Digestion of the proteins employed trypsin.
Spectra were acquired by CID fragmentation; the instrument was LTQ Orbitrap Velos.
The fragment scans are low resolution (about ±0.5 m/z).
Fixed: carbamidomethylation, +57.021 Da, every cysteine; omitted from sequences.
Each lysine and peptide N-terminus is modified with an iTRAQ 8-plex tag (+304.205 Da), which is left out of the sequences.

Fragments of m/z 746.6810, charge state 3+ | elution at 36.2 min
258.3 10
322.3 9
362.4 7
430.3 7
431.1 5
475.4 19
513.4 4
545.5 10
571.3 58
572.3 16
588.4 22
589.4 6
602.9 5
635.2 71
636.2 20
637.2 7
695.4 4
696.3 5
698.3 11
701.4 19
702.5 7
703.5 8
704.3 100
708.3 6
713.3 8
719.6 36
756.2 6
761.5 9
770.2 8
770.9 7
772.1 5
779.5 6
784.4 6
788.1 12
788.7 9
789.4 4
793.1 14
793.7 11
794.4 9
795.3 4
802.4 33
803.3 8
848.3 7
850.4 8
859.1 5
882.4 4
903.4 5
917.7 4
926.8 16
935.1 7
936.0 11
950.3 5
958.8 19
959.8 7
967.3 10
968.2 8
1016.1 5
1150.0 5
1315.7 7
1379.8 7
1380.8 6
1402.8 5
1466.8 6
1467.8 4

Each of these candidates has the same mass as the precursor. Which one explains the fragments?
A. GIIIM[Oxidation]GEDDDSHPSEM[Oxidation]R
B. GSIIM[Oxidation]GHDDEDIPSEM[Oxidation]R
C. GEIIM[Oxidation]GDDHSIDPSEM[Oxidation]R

Selected: A, GIIIM[Oxidation]GEDDDSHPSEM[Oxidation]R. Ion types: b and y; matched: 19 for A, 6 for B and 8 for C.

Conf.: very strong
Marked peaks: {"322.3": "y2", "430.3": "y7++", "475.4": "b2", "545.5": "y9++", "588.4": "b3", "589.4": "b3 M+1", "602.9": "y10++", "635.2": "y5", "636.2": "y5 M+1", "701.4": "b4", "702.5": "b4 M+1", "802.4": "b12++", "848.3": "b5", "882.4": "y15++", "958.8": "b15++", "1379.8": "b10", "1380.8": "b10 M+1", "1466.8": "b11", "1467.8": "b11 M+1"}